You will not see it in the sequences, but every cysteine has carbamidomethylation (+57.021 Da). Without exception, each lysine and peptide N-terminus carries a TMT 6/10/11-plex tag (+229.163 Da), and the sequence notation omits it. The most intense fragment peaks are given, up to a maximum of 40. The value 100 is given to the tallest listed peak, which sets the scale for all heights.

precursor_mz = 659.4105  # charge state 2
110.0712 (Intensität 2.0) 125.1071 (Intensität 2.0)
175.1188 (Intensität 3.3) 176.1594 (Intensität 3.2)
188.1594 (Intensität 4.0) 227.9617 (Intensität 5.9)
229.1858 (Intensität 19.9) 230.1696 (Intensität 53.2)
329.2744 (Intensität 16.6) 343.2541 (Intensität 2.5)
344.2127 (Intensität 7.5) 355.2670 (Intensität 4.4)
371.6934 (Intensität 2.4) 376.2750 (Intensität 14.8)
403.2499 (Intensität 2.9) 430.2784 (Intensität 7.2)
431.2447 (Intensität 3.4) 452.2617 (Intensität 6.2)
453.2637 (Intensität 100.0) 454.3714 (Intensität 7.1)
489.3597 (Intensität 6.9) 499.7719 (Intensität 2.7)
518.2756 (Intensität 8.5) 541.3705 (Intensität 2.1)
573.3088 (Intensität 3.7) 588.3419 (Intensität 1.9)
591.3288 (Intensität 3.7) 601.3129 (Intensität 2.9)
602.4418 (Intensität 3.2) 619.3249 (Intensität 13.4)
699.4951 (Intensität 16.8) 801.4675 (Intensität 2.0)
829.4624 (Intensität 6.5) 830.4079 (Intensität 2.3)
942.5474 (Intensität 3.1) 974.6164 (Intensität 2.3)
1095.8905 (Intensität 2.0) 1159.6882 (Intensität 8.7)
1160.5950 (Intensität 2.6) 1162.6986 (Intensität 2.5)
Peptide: NSSTPILK
Conf.: secure
Mods: only the fixed ones; Molecular formula: C53[13C]8H106N12[15N]2O17; Matched intensity: 41%; Bond coverage: 7 of 7; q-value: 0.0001; Protein match: Protein slender lobes (sle, Q8INM3); Location: 546-553; Organism: Drosophila melanogaster
Assignments:
whole tag: 230.1696
b1: 344.2127
y1: 376.2750
a2: 403.2499
b2: 431.2447
y2: 489.3597
b3: 518.2756
a4: 591.3288
b4-H2O: 601.3129
y3: 602.4418
b4: 619.3249
y4: 699.4951
a6: 801.4675
b6: 829.4624
b7: 942.5474
y7: 974.6164

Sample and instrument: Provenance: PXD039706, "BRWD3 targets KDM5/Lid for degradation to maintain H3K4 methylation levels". The analysed material came from Drosophila melanogaster. Recorded for this sample: material: embryos; time: 18-24 h after egg laying; extract: anti-HA immunoprecipitation; mixed conditions: BRWD3-HA IP and Oregon-R control IP, 3 replicates each. Proteins were cut into peptides with trypsin. Run on Orbitrap Fusion, fragmented with HCD.